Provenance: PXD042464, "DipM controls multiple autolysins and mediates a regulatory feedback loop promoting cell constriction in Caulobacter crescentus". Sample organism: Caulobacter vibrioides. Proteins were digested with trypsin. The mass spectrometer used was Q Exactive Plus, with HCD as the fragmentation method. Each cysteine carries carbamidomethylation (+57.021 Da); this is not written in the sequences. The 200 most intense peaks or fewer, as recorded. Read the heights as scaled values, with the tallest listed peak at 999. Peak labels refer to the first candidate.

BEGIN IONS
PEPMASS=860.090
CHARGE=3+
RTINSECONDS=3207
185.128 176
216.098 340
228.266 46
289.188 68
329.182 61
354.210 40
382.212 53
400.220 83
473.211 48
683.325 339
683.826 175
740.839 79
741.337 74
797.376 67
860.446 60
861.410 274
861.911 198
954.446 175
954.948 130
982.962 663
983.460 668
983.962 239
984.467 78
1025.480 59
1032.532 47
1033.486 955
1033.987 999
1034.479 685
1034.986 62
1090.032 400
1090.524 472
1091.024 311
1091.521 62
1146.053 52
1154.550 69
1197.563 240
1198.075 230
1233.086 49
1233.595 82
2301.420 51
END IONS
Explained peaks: y11²⁺ 683.33; y12²⁺ +D 740.84; y13²⁺ +I 797.38; y15²⁺ +WQ 954.45; y16²⁺ +G 982.96; y17²⁺ +T 1033.49; y18²⁺ +L 1090.03; y20²⁺ +SQ 1197.56; y21²⁺ +A 1233.09; b2 +LA 185.13; b4 +SQ 400.22; b4-H2O 382.21; int SQ 216.10; int SQL 329.18; y11²⁺+i 683.83; y12²⁺+i 741.34; y15²⁺+i 954.95; y16²⁺+i 983.46; y16²⁺+2i 983.96; y16²⁺+3i 984.47; y17²⁺+i 1033.99; y17²⁺+2i 1034.48; y17²⁺+3i 1034.99; y18²⁺+i 1090.52; y18²⁺+2i 1091.02; y18²⁺+3i 1091.52; y20²⁺+i 1198.08; y21²⁺+i 1233.60
Call: LASQLTGWQIDIMTESQESERR
Match probability: 90%
Modified residues: none; Chemical formula: C108H176N32O39S; Explained intensity: 89%; Backbone bonds with an ion: 9 of 21; Species: Caulobacter vibrioides; Observed mass: 2577.248 Da; Order taken from the database: S3-Q4, W8-Q9, I12-R22